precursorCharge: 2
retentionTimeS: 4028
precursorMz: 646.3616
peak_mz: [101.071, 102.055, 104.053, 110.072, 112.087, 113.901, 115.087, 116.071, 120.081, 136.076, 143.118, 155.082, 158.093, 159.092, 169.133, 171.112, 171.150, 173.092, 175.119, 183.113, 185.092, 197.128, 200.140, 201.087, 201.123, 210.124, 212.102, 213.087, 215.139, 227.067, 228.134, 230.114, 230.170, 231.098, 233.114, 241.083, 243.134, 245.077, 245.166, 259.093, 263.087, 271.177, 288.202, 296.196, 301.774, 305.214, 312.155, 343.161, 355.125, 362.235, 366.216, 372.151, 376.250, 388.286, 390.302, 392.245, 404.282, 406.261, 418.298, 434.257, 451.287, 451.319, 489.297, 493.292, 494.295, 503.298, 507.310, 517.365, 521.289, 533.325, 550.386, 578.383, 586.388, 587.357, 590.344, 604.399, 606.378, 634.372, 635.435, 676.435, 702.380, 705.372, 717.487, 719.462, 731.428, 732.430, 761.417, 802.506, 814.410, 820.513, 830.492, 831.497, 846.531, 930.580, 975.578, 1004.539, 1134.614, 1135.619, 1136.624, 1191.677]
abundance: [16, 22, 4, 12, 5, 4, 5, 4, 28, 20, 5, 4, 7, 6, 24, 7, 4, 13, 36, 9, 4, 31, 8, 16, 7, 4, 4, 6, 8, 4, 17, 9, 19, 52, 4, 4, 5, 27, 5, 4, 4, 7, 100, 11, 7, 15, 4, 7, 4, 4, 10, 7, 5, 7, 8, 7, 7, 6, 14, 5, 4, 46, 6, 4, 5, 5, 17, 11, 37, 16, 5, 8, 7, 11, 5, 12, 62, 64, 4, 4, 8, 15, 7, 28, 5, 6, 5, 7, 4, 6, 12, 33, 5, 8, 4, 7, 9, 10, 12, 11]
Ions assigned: y1 +R (175.119), y2 +I (288.202), y5 +IAD (587.357), y6 +D (702.380), b1 +(tmtpro)-G (362.235), b3 +LD (590.344), b4 +D (705.372), y1-17 (158.093), y2-17 (271.177), imm(R-17) (112.087), cleaved tag (305.214)
Call: (tmtpro)-GLDDIADIR (confidence 0.98)
Chemical formula: C49[13C]7H95N13[15N]2O19 | Error: -1.4 ppm | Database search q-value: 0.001 | Precursor neutral mass: 1290.709 Da | Residues whose order the peaks leave open: L2-D3, I5-D7

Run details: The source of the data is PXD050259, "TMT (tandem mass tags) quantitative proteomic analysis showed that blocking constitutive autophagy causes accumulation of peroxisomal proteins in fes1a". Biological source: Arabidopsis thaliana. Digested with trypsin. Fragment spectra were generated by HCD and measured on Q Exactive HF.